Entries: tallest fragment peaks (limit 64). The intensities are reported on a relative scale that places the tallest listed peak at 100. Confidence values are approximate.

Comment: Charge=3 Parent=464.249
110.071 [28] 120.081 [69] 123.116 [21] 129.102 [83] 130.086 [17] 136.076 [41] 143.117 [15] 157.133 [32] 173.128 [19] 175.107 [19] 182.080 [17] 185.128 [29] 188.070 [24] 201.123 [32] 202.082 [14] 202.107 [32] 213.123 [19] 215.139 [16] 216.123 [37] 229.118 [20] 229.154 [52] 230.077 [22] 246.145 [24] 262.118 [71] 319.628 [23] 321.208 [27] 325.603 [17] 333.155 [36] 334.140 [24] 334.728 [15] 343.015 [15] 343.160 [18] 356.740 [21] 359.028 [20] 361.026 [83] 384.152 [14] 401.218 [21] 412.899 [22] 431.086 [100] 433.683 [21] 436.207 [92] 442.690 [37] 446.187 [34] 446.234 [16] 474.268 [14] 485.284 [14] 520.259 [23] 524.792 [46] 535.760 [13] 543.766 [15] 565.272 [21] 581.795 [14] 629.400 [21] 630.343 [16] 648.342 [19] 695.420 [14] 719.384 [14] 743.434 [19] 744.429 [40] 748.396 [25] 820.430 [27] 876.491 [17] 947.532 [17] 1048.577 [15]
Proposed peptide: NDITAKERFSPL - secure, 99%
Modifications: none
Calculated mass: 1389.7252 Da
Share of listed intensity explained: 18%
Bond coverage: 6 of 11
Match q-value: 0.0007
Source protein: ATP synthase peripheral stalk subunit OSCP, mitochondrial (ATP5PO, P48047)
Protein positions: 93-104
Protein's organism: Homo sapiens
Precursor neutral mass: 1389.725 Da
Fragment ions: 229.154 y2 +PL | 748.396 y6 | 876.491 y7 +K | 947.532 y8 +A | 474.268 y8²⁺ | 1048.577 y9 +T | 524.792 y9²⁺ | 230.077 b2 +ND | 343.160 b3 +I | 581.795 b10²⁺ | 202.082 a2 | 120.081 imm. F

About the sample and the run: The sample originates from Homo sapiens. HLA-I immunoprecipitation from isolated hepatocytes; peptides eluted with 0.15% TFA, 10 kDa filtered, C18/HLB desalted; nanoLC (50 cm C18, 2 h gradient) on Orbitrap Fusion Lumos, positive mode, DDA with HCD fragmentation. The sample: extract: HLA-I bound peptides (immunoprecipitation). Digestion enzyme: none used. Instrument = Orbitrap Fusion Lumos; fragmentation = HCD.